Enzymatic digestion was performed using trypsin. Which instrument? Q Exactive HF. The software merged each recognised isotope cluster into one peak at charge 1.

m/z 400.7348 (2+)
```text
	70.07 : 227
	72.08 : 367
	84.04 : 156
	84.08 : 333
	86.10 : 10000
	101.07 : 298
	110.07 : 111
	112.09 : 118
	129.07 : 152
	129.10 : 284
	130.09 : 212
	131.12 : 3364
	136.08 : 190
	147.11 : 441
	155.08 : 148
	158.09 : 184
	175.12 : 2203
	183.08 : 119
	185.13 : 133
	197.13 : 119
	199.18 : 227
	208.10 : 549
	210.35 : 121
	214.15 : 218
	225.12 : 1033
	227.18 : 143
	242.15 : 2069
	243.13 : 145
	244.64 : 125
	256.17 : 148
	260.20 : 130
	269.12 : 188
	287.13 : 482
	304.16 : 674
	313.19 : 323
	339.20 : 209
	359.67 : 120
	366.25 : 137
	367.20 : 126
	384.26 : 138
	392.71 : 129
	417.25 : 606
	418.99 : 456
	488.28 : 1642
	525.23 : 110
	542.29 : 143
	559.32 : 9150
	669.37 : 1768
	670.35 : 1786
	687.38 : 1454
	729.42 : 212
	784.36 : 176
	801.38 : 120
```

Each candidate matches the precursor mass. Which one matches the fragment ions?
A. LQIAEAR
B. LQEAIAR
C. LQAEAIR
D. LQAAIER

Option D, LQAAIER. Matched ions (b and y): 4 for A, 4 for B, 7 for C and 9 for D.

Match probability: 0.99
Interpreted peaks: immonium E-H2O at 84.04, immonium L/I at 86.10, immonium Q at 101.07, immonium R-NH3 at 112.09, y1-NH3 at 158.09, y1 at 175.12, internal AI at 185.13, a2 at 214.15, b2-NH3 at 225.12, b2 at 242.15, internal IE at 243.13, y4^2+ at 244.64, internal AAI at 256.17, y2-NH3 at 287.13, y2 at 304.16, b3 at 313.19, b4-NH3 at 367.20, y3 at 417.25, y4 at 488.28, y5-NH3 at 542.29, y5 at 559.32, y6-H2O at 669.37, y6-NH3 at 670.35, y6 at 687.38